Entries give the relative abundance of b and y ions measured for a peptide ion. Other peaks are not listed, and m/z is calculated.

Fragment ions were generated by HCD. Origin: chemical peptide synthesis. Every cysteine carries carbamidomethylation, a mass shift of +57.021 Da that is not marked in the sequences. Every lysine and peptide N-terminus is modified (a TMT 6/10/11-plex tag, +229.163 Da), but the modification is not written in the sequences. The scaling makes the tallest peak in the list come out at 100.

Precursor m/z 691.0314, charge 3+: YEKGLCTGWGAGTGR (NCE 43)
- 175.119: 100 (y1)
- 232.140: 23 (y2)
- 333.188: 6 (y3)
- 390.210: 25 (y4)
- 393.234: 40 (b1)
- 440.271: 19 (b3++)
- 461.247: 17 (y5)
- 468.781: 31 (b4++)
- 518.268: 47 (y6)
- 522.276: 47 (b2)
- 525.323: 27 (b5++)
- 605.339: 23 (b6++)
- 655.863: 13 (b7++)
- 684.373: 38 (b8++)
- 704.347: 19 (y7)
- 761.369: 33 (y8)
- 775.409: 13 (y13++)
- 805.924: 18 (b10++)
- 839.930: 7 (y14++)
- 862.417: 21 (y9)
- 1022.447: 14 (y10)
- 1192.553: 17 (y12)

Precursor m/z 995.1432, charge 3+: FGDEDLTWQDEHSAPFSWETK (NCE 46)
- 376.276: 23 (y1)
- 377.239: 11 (b1)
- 434.260: 7 (b2)
- 477.323: 24 (y2)
- 549.287: 44 (b3)
- 606.366: 11 (y3)
- 678.330: 12 (b4)
- 792.445: 4 (y4)
- 793.357: 100 (b5)
- 879.477: 7 (y5)
- 906.441: 24 (b6)
- 1007.488: 18 (b7)
- 1026.546: 2 (y6)
- 1123.599: 5 (y7)
- 1193.568: 2 (b8)
- 1321.626: 2 (b9)
- 1436.653: 3 (b10)

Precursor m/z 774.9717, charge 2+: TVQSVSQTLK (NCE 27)
- 331.218: 56 (b1)
- 376.276: 100 (y1)
- 430.286: 69 (b2)
- 489.360: 27 (y2)
- 558.345: 72 (b3)
- 590.407: 25 (y3)
- 645.377: 30 (b4)
- 718.466: 21 (y4)
- 744.445: 70 (b5)
- 805.498: 93 (y5)
- 831.477: 18 (b6)
- 904.567: 17 (y6)
- 959.536: 16 (b7)
- 991.599: 40 (y7)
- 1060.584: 14 (b8)
- 1119.657: 46 (y8)
- 1173.668: 18 (b9)
- 1218.725: 21 (y9)

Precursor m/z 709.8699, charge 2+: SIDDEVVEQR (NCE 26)
- 175.119: 25 (y1)
- 303.178: 100 (y2)
- 317.202: 15 (b1)
- 430.286: 10 (b2)
- 432.220: 5 (y3)
- 531.289: 4 (y4)
- 545.313: 52 (b3)
- 630.357: 17 (y5)
- 660.340: 61 (b4)
- 759.400: 54 (y6)
- 789.383: 26 (b5)
- 874.427: 45 (y7)
- 888.451: 29 (b6)
- 987.520: 29 (b7)
- 989.453: 13 (y8)
- 1102.537: 9 (y9)
- 1116.562: 75 (b8)
- 1244.621: 12 (b9)

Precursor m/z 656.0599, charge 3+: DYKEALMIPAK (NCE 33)
- 272.686: 14 (y3++)
- 329.228: 1 (y4++)
- 345.197: 15 (b1)
- 376.276: 26 (y1)
- 433.263: 2 (b3++)
- 447.313: 11 (y2)
- 497.784: 19 (b4++)
- 508.260: 1 (b2)
- 533.303: 36 (b5++)
- 544.366: 100 (y3)
- 589.845: 67 (b6++)
- 655.365: 84 (b7++)
- 657.450: 12 (y4)
- 711.907: 30 (b8++)
- 729.960: 1 (y9++)
- 788.490: 6 (y5)
- 811.491: 4 (y10++)
- 901.574: 3 (y6)
- 972.611: 2 (y7)
- 994.561: 1 (b4)
- 1065.598: 2 (b5)
- 1178.682: 3 (b6)
- 1309.723: 4 (b7)
- 1422.807: 3 (b8)

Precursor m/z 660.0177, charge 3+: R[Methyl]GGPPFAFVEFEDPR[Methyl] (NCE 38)
- 189.135: 13 (y1)
- 257.669: 1 (b3++)
- 286.187: 100 (y2)
- 306.195: 7 (b4++)
- 354.721: 6 (b5++)
- 428.256: 13 (b6++)
- 463.774: 27 (b7++)
- 514.330: 2 (b3)
- 537.308: 21 (b8++)
- 586.843: 7 (b9++)
- 651.364: 9 (b10++)
- 677.325: 2 (y5)
- 806.368: 3 (y6)
- 846.933: 3 (b13++)
- 855.504: 2 (b6)
- 905.436: 2 (y7)
- 926.541: 6 (b7)
- 1073.609: 3 (b8)
- 1301.720: 1 (b10)

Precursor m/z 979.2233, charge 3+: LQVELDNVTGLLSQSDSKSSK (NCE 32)
- 343.254: 57 (b1)
- 376.276: 83 (y1)
- 463.308: 10 (y2)
- 471.313: 64 (b2)
- 497.818: 100 (y5++)
- 550.340: 24 (y3)
- 555.332: 10 (y6++)
- 570.381: 40 (b3)
- 598.848: 14 (y7++)
- 662.877: 14 (y8++)
- 699.424: 64 (b4)
- 706.393: 36 (y9++)
- 762.935: 29 (y10++)
- 812.508: 38 (b5)
- 819.477: 14 (y11++)
- 847.988: 19 (y12++)
- 898.512: 33 (y13++)
- 927.535: 69 (b6)
- 948.046: 10 (y14++)
- 994.630: 26 (y5)
- 1005.068: 26 (y15++)
- 1041.578: 57 (b7)
- 1062.581: 14 (y16++)
- 1109.657: 21 (y6)
- 1119.123: 12 (y17++)
- 1140.646: 40 (b8)
- 1183.644: 21 (y18++)
- 1196.689: 33 (y7)
- 1233.179: 14 (y19++)
- 1241.694: 12 (b9)
- 1280.697: 12 (b20++)
- 1297.208: 10 (y20++)
- 1298.715: 29 (b10)
- 1324.747: 14 (y8)
- 1411.779: 67 (y9)
- 1524.863: 31 (y10)
- 1694.969: 12 (y12)
- 1796.017: 17 (y13)
- 1942.033: 12 (b16)

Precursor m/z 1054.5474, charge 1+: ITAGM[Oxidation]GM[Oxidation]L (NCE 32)
- 279.137: 4 (y2)
- 336.159: 5 (y3)
- 343.254: 100 (b1)
- 444.302: 90 (b2)
- 483.194: 2 (y4)
- 515.339: 82 (b3)
- 540.216: 5 (y5)
- 572.361: 71 (b4)
- 611.253: 4 (y6)
- 712.300: 4 (y7)
- 719.396: 24 (b5)
- 776.417: 13 (b6)
- 923.453: 6 (b7)

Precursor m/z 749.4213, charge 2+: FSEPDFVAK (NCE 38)
- 376.276: 77 (y1)
- 377.239: 69 (b1)
- 447.313: 86 (y2)
- 453.268: 2 (y6++)
- 464.271: 52 (b2)
- 546.381: 29 (y3)
- 593.313: 100 (b3)
- 690.366: 4 (b4)
- 693.450: 62 (y4)
- 805.393: 67 (b5)
- 808.477: 8 (y5)
- 905.529: 69 (y6)
- 952.461: 23 (b6)
- 1034.572: 7 (y7)
- 1051.530: 18 (b7)
- 1121.604: 19 (y8)
- 1122.567: 16 (b8)

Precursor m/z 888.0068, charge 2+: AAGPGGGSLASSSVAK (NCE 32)
- 301.207: 91 (b1)
- 372.244: 100 (b2)
- 376.276: 91 (y1)
- 429.266: 93 (b3)
- 447.313: 66 (y2)
- 526.319: 6 (b4)
- 546.381: 26 (y3)
- 583.340: 20 (b5)
- 633.413: 32 (y4)
- 640.362: 24 (b6)
- 673.878: 35 (y13++)
- 697.383: 18 (b7)
- 702.388: 13 (y14++)
- 720.445: 30 (y5)
- 737.907: 14 (y15++)
- 784.415: 27 (b8)
- 807.477: 61 (y6)
- 878.514: 63 (y7)
- 897.499: 33 (b9)
- 968.536: 40 (b10)
- 991.599: 20 (y8)
- 1055.568: 22 (b11)
- 1078.631: 23 (y9)
- 1135.652: 19 (y10)
- 1142.600: 16 (b12)
- 1192.673: 21 (y11)
- 1229.632: 22 (b13)
- 1249.695: 13 (y12)
- 1328.701: 38 (b14)
- 1346.748: 58 (y13)
- 1399.738: 34 (b15)
- 1403.769: 71 (y14)
- 1474.806: 44 (y15)

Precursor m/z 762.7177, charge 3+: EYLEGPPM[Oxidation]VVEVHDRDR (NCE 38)
- 175.119: 89 (y1)
- 223.627: 15 (y3++)
- 290.146: 10 (y2)
- 349.670: 6 (y5++)
- 359.213: 45 (b1)
- 399.204: 19 (y6++)
- 446.247: 14 (y3)
- 463.726: 5 (y7++)
- 513.260: 4 (y8++)
- 522.276: 39 (b2)
- 562.794: 5 (y9++)
- 635.360: 38 (b3)
- 698.333: 3 (y5)
- 761.875: 3 (y13++)
- 764.403: 48 (b4)
- 797.401: 4 (y6)
- 821.424: 100 (b5)
- 918.477: 6 (b6)
- 926.444: 4 (y7)
- 964.470: 3 (y16++)
- 1025.512: 14 (y8)
- 1056.517: 4 (b16++)
- 1368.669: 3 (y11)